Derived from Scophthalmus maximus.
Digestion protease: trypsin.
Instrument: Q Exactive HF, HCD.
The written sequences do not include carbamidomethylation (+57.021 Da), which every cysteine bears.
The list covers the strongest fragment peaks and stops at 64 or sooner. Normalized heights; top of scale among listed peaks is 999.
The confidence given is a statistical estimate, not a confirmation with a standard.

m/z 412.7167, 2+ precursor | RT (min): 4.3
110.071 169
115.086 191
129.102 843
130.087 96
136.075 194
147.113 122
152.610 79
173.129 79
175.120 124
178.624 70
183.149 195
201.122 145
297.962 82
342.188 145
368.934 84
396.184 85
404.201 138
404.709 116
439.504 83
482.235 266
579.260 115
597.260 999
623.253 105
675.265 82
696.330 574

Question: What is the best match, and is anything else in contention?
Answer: KVDSYGR
Probability correct: 98%

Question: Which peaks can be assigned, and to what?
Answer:
136.075: imm. Y
175.120: y1+
404.201: precursor-NH3++
482.235: y4+
579.260: y5-H2O+
597.260: y5+
696.330: y6+

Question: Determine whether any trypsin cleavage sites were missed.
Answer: Yes, 1; the enzyme did not cut after K1.

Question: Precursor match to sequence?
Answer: The deviation from the calculated m/z of 412.7167 is 0.0 ppm.